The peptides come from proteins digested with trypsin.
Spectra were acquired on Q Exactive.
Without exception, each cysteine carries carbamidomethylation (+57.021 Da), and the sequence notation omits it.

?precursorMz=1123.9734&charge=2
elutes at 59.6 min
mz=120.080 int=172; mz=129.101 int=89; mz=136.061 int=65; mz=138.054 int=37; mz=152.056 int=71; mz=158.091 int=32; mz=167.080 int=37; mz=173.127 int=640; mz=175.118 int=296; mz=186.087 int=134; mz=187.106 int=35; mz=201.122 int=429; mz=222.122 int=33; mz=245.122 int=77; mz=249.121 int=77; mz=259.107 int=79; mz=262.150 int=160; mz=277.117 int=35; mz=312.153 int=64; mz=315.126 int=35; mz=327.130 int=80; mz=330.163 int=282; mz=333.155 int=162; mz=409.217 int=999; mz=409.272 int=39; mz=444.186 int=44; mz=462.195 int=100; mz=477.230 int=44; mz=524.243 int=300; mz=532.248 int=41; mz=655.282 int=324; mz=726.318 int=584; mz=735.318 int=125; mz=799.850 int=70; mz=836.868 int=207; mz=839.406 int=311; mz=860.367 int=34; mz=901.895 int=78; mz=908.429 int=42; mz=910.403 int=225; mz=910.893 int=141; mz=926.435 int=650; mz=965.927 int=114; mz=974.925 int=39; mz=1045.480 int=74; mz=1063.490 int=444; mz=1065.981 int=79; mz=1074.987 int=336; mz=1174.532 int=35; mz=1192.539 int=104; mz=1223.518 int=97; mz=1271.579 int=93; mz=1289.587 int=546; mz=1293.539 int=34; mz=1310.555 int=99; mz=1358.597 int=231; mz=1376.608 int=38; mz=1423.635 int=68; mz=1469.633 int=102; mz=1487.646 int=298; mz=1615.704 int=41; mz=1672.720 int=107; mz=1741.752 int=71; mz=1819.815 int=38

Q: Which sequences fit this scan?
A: SIEFGQES[+79.9663]PEHSLAMDFSR (prob. 99%)

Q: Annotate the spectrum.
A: 120.08 imm. F; 158.09 y(1)-17; 173.13 a(2); 175.12 y(1); 186.09 internal-GQ; 201.12 b(2); 245.12 y(2)-17; 249.12 internal-EF-28; 259.11 internal-EF-18; 262.15 y(2); 277.12 internal-EF; 312.15 b(3)-18; 315.13 internal-GQE; 330.16 b(3); 333.16 internal-FGQ; 409.22 y(3); 462.20 internal-EFGQ; 477.23 b(4); 524.24 y(4); 532.25 y(9)^2; 655.28 y(5); 726.32 y(6); 836.87 y(15)-98^2; 839.41 y(7); 860.37 b(8)-98; 908.43 y(8)-18; 910.40 y(16)-98^2; 926.44 y(8); 974.93 y(17)-98^2; 1045.48 y(9)-18; 1063.49 y(9); 1074.99 prec-98^2; 1174.53 y(10)-18; 1192.54 y(10); 1223.52 b(11)-98; 1271.58 y(11)-18; 1289.59 y(11); 1310.56 b(12)-98; 1358.60 y(12)-98; 1423.64 b(13)-98; 1487.65 y(13)-98; 1615.70 y(14)-98; 1672.72 y(15)-98; 1819.82 y(16)-98

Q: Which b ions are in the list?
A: b2, b3 and b4.

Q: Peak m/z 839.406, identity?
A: The signal at m/z 839.406 corresponds to y(7), namely the last 7 residues (LAMDFSR), charge 1+.